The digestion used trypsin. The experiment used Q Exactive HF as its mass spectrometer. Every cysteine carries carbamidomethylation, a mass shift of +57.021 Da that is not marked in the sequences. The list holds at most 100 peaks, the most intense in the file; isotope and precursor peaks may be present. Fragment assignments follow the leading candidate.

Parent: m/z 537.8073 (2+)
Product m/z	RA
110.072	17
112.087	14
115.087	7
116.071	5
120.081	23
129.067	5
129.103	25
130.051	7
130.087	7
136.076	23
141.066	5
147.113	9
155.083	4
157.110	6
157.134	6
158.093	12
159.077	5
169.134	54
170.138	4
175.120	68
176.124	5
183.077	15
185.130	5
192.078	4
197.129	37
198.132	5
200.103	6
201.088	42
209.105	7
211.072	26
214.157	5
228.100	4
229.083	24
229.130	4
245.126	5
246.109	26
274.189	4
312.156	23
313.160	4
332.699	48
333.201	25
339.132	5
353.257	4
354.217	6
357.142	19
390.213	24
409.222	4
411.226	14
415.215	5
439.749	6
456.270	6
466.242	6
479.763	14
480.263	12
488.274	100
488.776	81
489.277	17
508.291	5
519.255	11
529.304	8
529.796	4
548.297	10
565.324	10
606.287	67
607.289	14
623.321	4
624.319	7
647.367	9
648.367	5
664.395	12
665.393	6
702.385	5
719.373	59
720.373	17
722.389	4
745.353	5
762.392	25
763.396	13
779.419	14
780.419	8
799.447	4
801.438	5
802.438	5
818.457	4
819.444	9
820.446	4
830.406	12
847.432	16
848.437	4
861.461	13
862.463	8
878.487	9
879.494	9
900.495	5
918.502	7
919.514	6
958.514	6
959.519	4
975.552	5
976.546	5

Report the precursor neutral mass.
The value is 1073.600 Da, the product of (m/z − 1.00728) and 2.

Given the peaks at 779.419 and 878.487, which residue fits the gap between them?
Delta = 99.068; match: valine (V) (residue mass 99.068).

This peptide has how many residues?
Peptide length = 9 residues.

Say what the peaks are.
175.120 (y1 +R), 565.324 (y4 +AYR), 664.395 (y5 +V), 332.699 (y5(2+)), 779.419 (y6 +D), 390.213 (y6(2+)), 878.487 (y7 +V), 439.749 (y7(2+)), 488.274 (y8(2+) +P), 197.129 (b2 +VP), 411.226 (b4 +VD), 900.495 (b8), 157.110 (y1-H2O), 158.093 (y1-NH3), 548.297 (y4-NH3), 647.367 (y5-NH3), 762.392 (y6-NH3), 861.461 (y7-NH3), 958.514 (y8-NH3), 479.763 (y8-NH3(2+)), 169.134 (a2), 312.156 (int PVD), 112.087 (immonium R-NH3), 136.076 (immonium Y), 170.138 (a2 iso1), 176.124 (y1 iso1), 198.132 (b2 iso1), 313.160 (int PVD iso1), 333.201 (y5(2+) iso1), 480.263 (y8-NH3(2+) iso1), 488.776 (y8(2+) iso1), 489.277 (y8(2+) iso2), 648.367 (y5-NH3 iso1), 665.393 (y5 iso1), 763.396 (y6-NH3 iso1), 780.419 (y6 iso1), 862.463 (y7-NH3 iso1), 879.494 (y7 iso1), 959.519 (y8-NH3 iso1)

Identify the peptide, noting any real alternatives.
VPVDVAYRR, very strong